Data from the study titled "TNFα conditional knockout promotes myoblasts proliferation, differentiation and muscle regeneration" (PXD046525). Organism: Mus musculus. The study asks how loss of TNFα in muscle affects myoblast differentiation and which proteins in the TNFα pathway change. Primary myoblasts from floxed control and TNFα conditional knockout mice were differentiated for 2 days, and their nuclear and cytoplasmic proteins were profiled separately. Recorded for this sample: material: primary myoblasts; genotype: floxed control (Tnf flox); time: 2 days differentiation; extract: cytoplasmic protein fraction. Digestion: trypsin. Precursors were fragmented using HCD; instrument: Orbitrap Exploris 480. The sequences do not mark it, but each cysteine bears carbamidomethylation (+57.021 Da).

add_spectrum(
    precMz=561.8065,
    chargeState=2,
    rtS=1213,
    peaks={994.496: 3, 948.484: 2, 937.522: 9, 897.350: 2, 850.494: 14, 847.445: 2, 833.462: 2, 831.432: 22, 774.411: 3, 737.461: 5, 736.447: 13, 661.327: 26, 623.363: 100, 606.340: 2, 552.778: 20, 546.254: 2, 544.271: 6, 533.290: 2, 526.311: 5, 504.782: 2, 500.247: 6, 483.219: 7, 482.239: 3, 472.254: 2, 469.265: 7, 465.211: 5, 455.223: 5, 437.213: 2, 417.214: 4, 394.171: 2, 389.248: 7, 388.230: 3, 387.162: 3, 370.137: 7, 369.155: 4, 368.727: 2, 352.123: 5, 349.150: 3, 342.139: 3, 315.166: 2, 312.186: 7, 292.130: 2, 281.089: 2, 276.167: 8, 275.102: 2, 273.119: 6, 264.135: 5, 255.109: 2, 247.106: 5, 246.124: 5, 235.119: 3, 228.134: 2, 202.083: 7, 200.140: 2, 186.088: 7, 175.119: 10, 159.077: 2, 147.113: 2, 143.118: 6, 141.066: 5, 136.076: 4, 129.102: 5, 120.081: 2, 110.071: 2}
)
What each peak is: 175.119 (y1), 276.167 (y2), 389.248 (y3), 526.311 (y4), 623.363 (y5), 312.186 (y5(2+)), 736.447 (y6), 368.727 (y6(2+)), 850.494 (y7), 937.522 (y8), 469.265 (y8(2+)), 504.782 (y9(2+)), 533.290 (y10(2+)), 186.088 (b3), 273.119 (b4), 387.162 (b5), 500.247 (b6), 847.445 (b9), 948.484 (b10), 606.340 (y5-NH3), 833.462 (y7-NH3), 255.109 (b4-H2O), 369.155 (b5-H2O), 370.137 (b5-NH3), 482.239 (b6-H2O), 483.219 (b6-NH3), 472.254 (a6), 141.066 (int AS-H2O), 159.077 (int AS), 200.140 (int NL-CO), 202.083 (int SN), 228.134 (int NL), 235.119 (int PH), 315.166 (int SNL), 110.071 (imm(H))
Peptide candidates:
- GGASNLPHLTR - 0.99
Bonds covered: 10 of 10
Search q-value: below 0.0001
Protein match: Phosphatidylinositol 3,4,5-trisphosphate 5-phosphatase 2 (Inppl1, Q6P549)
Organism: Mus musculus
Measured neutral mass: 1121.598 Da
Residues the ladder does not order: none
Probable second peptide in the scan: QYGITGDNVR [z=2] - 292.130 (b2), 349.150 (b3), 388.230 (y3), 661.327 (y6), 774.411 (y7), 831.432 (y8), 994.496 (y9)